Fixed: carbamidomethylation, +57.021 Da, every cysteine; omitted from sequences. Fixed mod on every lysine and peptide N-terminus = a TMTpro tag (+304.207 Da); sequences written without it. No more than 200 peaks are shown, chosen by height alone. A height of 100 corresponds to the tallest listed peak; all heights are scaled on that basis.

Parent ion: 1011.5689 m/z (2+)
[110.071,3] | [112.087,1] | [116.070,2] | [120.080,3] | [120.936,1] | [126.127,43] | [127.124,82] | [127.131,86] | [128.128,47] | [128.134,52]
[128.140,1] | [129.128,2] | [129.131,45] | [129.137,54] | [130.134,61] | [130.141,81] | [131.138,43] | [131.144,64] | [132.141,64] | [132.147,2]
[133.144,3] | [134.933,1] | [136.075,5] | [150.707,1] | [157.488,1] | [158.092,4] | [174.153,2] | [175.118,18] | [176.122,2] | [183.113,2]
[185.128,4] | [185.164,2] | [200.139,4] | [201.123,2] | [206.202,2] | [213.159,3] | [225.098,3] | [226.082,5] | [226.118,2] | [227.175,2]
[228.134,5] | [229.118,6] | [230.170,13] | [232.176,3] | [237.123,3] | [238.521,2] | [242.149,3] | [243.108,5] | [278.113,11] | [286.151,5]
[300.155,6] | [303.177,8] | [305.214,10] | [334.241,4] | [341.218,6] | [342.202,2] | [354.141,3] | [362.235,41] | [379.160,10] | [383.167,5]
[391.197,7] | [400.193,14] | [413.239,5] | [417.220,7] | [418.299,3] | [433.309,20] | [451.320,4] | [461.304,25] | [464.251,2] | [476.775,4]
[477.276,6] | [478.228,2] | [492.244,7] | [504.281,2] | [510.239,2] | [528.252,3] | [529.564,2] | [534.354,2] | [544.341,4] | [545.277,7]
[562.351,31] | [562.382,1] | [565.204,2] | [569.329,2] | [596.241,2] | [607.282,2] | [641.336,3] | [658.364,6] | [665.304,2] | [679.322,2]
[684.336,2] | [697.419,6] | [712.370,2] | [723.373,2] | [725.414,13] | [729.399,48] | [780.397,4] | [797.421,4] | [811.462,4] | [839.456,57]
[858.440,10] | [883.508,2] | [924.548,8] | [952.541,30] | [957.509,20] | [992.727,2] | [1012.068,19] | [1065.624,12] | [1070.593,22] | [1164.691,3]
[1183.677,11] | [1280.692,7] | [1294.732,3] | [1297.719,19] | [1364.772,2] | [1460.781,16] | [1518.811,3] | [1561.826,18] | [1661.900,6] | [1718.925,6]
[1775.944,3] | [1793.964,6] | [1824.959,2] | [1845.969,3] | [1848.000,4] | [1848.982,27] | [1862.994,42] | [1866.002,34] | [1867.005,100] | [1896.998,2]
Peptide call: GVTYNIIVEALQNQR [99%]
Modifications: only the fixed ones
Formula: C83[13C]7H149N23[15N]2O27
Mass error: +0.1 ppm
Backbone bonds with an ion: 14 of 14
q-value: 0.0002
Measured neutral mass: 2021.123 Da
Interpreted peaks:
ion	m/z
y1 +R	175.118
y2 +Q	303.177
y3 +N	417.220
y4 +Q	545.277
y5 +L	658.364
y6 +A	729.399
y7 +E	858.440
y8 +V	957.509
y9 +I	1070.593
y10 +I	1183.677
y11 +N	1297.719
y12 +Y	1460.781
y13 +T	1561.826
b1 +G	362.235
b2 +V	461.304
b3 +T	562.351
b4 +Y	725.414
b5 +N	839.456
b6 +I	952.541
b7 +I	1065.624
b8 +V	1164.691
b10 +EA	1364.772
b14	1848.000
y1-NH3	158.092
y2-NH3	286.151
y3-NH3	400.193
y4-NH3	528.252
y5-NH3	641.336
y6-NH3	712.370
y11-NH3	1280.692
b3-H2O	544.341
a1	334.241
a2	433.309
a3	534.354
a4	697.419
a5	811.462
a6	924.548
int. VT-H2O	183.113
int. AL	185.128
int. IV-CO	185.164
int. NI-CO	200.139
int. VT	201.123
int. IV	213.159
int. II	227.175
int. NI	228.134
int. VE	229.118
int. LQ	242.149
int. QN	243.108
int. YN	278.113
int. VEA	300.155
int. NII	341.218
int. IVE	342.202
int. TYN	379.160
int. YNI	391.197
int. IVEA	413.239
int. VTYN	478.228
int. TYNI	492.244
int. YNII	504.281
immonium R-NH3	112.087
immonium Y	136.075
intact tag	305.214
tag reporter	126.127
tag reporter	127.124
tag reporter	127.131
tag reporter	128.128
tag reporter	128.134
tag reporter	128.140
tag reporter	129.128
tag reporter	129.131
tag reporter	129.137
tag reporter	130.134
tag reporter	130.141
tag reporter	131.138
tag reporter	131.144
tag reporter	132.141
tag reporter	132.147
tag reporter	133.144
y1 13C	176.122

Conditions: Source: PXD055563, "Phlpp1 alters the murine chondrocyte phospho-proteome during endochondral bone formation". Species sampled: Mus musculus. Experimental condition: material: chondrocytes; extract: total protein (unenriched); fraction: 03. Peptides were produced with trypsin as the protease. The experiment used Orbitrap Fusion Lumos as its mass spectrometer.